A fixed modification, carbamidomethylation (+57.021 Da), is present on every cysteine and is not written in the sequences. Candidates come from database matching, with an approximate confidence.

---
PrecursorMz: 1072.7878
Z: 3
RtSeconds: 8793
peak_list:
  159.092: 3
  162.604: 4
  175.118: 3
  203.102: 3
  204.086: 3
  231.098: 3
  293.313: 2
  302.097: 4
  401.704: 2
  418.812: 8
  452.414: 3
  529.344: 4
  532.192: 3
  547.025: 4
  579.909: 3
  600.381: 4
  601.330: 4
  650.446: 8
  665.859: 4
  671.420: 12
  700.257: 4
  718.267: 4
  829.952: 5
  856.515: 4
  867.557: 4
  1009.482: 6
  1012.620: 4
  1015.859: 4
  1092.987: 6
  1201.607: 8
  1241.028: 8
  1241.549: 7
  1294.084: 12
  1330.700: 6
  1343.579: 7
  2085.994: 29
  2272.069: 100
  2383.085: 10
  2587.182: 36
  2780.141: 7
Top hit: TEDGEWEWS(ph)DDELDVESEEGKAAVAALR, fairly confident, 90%
Elemental formula: C133H199N34O57P; Mass error: -1.2 ppm; Matched intensity: 71%; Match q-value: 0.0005; Protein match: non-specific serine/threonine protein kinase (LOC113045871, A0A6P6JR82); Position in protein: 331-358; Measured neutral mass: 3215.342 Da
Fragment assignments: imm(W) at 159.09; y1 at 175.12; a2 at 203.10; b2 at 231.10; EDG internal at 302.10; y5 at 529.34; b5 at 532.19; y6 at 600.38; y12²⁺ at 601.33; y13²⁺ at 665.86; y7 at 671.42; b6-H2O at 700.26; b6 at 718.27; y22-H2O²⁺ at 1241.03; y22-NH3²⁺ at 1241.55; y23-H3PO4²⁺ at 1294.08; y13 at 1330.70; y20-H3PO4 at 2085.99; y21-H3PO4 at 2272.07; y23-H3PO4 at 2587.18

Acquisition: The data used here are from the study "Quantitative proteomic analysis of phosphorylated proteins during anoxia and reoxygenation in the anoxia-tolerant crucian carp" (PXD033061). The biological material was derived from Carassius carassius. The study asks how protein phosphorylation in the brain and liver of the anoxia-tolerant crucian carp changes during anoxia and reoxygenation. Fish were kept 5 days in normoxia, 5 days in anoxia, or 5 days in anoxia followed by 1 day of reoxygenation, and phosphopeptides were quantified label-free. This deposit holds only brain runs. Conditions of this sample: material: brain; extract: phosphopeptides (TiO2 enrichment). Digestion enzyme: trypsin. Recorded on Q Exactive.